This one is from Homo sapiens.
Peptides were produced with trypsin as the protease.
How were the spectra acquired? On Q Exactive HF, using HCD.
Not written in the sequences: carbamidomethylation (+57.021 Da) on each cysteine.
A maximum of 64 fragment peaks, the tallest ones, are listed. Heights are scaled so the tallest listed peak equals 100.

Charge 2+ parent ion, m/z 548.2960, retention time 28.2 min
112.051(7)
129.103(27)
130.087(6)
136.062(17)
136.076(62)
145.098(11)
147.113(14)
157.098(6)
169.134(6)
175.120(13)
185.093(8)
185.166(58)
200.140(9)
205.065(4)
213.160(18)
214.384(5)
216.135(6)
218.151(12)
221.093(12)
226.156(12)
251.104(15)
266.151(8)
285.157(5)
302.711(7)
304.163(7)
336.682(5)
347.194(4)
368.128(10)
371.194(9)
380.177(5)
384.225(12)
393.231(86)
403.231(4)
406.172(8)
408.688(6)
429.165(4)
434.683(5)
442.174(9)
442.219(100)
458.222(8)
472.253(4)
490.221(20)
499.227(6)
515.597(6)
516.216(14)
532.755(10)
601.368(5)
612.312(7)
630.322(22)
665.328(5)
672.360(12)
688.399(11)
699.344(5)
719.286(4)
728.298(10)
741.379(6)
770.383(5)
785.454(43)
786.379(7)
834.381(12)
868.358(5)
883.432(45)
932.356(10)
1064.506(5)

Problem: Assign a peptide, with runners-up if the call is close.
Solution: VIPSSGS[+79.9663]KLK (85%) / VIPSS[+79.9663]GSKLK (10%)
The fragments leave the site open.

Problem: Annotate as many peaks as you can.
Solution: y1 = 147.11, y5 = 612.31, y6 = 699.34, y7 = 786.38, y8 = 883.43, y8++ = 442.22, b2 = 213.16, y1-H2O = 129.10, y1-NH3 = 130.09, y6-H3PO4 = 601.37, y7-H3PO4 = 688.40, y8-H3PO4 = 785.45, y8-H3PO4++ = 393.23, a2 = 185.17, internal PS-CO = 157.10, internal PS = 185.09

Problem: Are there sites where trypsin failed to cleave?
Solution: No cut occurred after K8, so the count is 1.

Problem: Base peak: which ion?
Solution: Assignment for m/z 442.219: y8++, i.e. the last 8 residues (PSSGSKLK), charge 2+.

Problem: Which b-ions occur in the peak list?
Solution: b2.

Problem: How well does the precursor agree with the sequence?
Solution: From the calculated m/z, 548.2941, an error of +3.4 ppm follows.